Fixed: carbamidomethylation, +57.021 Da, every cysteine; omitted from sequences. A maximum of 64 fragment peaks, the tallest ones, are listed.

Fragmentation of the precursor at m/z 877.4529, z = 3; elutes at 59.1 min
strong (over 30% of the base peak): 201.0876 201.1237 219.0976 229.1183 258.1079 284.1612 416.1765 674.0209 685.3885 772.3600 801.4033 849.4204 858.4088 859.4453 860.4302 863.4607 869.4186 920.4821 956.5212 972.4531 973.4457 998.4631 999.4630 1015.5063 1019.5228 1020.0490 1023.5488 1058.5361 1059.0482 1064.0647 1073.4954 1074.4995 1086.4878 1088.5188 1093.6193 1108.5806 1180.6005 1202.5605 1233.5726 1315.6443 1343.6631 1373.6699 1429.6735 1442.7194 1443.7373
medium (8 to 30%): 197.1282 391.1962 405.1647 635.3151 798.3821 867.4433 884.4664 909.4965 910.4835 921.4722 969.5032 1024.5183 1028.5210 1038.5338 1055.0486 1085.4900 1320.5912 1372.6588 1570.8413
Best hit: LRTYLSEGPYYVKPVSTTAVEGAE 90%
PTMs: none; Formula: C119H184N28O39; Monoisotopic mass: 2629.3275 Da; Precursor mass error: +3.5 ppm; Explained intensity: 24%; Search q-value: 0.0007; From protein: 26S proteasome non-ATPase regulatory subunit 5 (PSMD5, Q16401); Residues: 481-504; Species: Homo sapiens; Order not shown by the fragments: L1-E7, P9-Y10, P14-T18, E21-G22, A23-E24
What each peak is: {"y2-18": 201.0876, "y2": 219.0976, "y3-18": 258.1079, "PVS internal": 284.1612, "y4": 405.1647, "b7": 863.4607, "b8": 920.4821, "b17-17^2+": 969.5032, "b18-18^2+": 1019.5228, "b18^2+": 1028.5210, "b19-18^2+": 1055.0486, "b19^2+": 1064.0647, "b10": 1180.6005, "b11": 1343.6631, "b12": 1442.7194, "b13": 1570.8413}

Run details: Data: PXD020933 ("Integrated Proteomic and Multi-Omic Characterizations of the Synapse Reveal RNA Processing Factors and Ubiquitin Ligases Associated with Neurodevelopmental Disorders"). Organisms in this study: Homo sapiens and Mus musculus. PSD fractionation (sucrose/Triton/deoxycholate) or antibody immunoprecipitation from cortex lysate; SDS-PAGE, gel slices trypsin-digested, peptides extracted, stage-tip desalting; nanoLC (EASY-nLC1200) on Q Exactive Plus Orbitrap. Proteins were subjected to digestion with trypsin. Fragmentation method: HCD.